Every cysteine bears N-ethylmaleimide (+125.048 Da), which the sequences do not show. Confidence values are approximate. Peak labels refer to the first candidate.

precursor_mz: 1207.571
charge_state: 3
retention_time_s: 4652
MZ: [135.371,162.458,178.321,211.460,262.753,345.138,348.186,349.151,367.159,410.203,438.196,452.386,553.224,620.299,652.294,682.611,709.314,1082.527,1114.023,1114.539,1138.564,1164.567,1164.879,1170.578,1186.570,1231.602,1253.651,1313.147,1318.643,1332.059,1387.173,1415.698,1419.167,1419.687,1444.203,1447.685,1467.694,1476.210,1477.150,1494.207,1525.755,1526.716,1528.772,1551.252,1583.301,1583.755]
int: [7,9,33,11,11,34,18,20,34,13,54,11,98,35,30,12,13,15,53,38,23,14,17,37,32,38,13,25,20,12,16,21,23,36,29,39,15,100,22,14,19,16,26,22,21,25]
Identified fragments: {"y4": 348.186, "y7 +SNA": 620.299, "y12": 1231.602, "y13 +S": 1318.643, "y15 +PL": 1528.772, "y21^2": 1114.023, "y22^2 +L": 1170.578, "y24^2 +WV": 1313.147, "y26^2 +PD": 1419.167, "y27^2 +G": 1447.685, "y28^2 +G": 1476.210, "y29^2 +V": 1525.755, "y27-64^2": 1415.698, "y28-64^2": 1444.203, "y28-17^2": 1467.694, "b4-18": 367.159, "b5-18": 438.196, "b6-18": 553.224, "b7-18": 652.294, "b8-18": 709.314, "b23-18^2": 1186.570, "internal TGAD": 345.138}
Possible sequences:
* EPTGADVGGPDWVLGQQTHM(ox)PLSPTQWVSNASGGK [probable, 90%]
Modified residues: oxidation on M20
Formula: C157H238N44O53S
Calculated mass: 3619.7002 Da
Source protein: Peptidase S9, prolyl oligopeptidase (FGENESH: predicted gene_3.39, A0A0K3CAQ3)
Protein's organism: Rhodotorula toruloides

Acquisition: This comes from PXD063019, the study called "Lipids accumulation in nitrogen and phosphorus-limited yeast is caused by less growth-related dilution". Organisms in this study: Yarrowia lipolytica and Rhodotorula toruloides. Recorded for this sample: strain: IFO0880; material: cells; method: label-free data-dependent acquisition, Orbitrap Fusion Lumos. The proteins had been digested by trypsin. These are HCD spectra.